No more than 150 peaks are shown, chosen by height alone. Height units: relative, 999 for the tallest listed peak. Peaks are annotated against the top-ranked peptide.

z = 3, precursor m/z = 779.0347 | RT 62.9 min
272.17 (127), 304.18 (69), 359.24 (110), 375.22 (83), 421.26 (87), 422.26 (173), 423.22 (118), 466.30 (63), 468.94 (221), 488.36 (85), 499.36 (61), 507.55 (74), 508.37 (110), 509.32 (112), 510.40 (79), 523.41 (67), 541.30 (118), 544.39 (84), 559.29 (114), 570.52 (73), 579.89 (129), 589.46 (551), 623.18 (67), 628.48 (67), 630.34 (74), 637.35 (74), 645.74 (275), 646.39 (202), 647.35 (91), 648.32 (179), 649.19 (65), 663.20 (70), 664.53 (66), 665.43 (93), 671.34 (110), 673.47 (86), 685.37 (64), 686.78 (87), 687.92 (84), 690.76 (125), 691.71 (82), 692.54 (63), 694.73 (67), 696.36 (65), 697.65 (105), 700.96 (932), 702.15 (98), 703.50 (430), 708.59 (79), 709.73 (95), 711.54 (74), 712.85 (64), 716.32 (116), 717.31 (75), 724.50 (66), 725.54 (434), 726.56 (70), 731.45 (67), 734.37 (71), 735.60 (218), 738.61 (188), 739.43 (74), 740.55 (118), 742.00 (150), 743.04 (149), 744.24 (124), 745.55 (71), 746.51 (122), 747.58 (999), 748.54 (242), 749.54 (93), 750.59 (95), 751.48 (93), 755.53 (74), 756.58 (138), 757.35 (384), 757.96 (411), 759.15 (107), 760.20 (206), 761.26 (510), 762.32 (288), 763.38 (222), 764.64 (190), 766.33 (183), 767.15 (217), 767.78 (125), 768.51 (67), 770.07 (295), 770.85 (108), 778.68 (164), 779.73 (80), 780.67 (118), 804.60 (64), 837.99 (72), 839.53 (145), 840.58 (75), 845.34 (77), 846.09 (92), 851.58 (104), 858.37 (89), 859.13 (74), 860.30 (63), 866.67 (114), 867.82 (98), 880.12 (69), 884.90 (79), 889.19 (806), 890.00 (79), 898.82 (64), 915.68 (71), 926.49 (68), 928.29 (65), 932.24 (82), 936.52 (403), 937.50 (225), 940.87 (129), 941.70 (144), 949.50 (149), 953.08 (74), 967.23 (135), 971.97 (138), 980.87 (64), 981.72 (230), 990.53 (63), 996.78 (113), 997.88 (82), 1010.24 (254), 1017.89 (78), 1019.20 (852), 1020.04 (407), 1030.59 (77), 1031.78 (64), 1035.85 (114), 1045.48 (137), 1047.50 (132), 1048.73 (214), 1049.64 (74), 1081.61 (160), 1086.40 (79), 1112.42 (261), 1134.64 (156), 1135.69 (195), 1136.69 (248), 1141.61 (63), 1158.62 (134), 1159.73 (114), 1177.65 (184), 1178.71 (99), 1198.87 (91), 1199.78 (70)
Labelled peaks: y2+ (304.18); y3+ (375.22); y4+ (488.36); b6+ (559.29); b12++ (579.89); y10++ (589.46); y11++ (645.74); y6+ (703.50); y13++ (766.33); y16++ (889.19); y8+ (949.50); y18++ (967.23); b11+ (1045.48); b12+ (1158.62); b12+ isotope (1159.73); y10+ (1177.65); y10+ isotope (1178.71)
Best match: GSEEGVSGTLQLPMDMSQLAER
Certainty: 0.99
Other candidates: n/a
Molecular formula: C95H159N27O37S2 | Monoisotopic mass: 2334.0832 Da | Error: -0.4 ppm | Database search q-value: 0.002 | Source protein: RNA-editing substrate-binding complex 6 protein domain-containing protein (Tb10.6k15.0310, Q389X9) | Protein positions: 206-227 | Observed mass: 2334.082 Da

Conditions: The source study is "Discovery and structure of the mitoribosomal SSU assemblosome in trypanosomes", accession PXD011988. Source organism: Trypanosoma brucei brucei TREU927. Experimental condition: strain: TREU927; material: affinity-purified mitoribosomal small subunit assembly intermediate. The digest was prepared with trypsin. Source instrument: LTQ Orbitrap Elite. The fragment scans are low resolution (about ±0.5 m/z).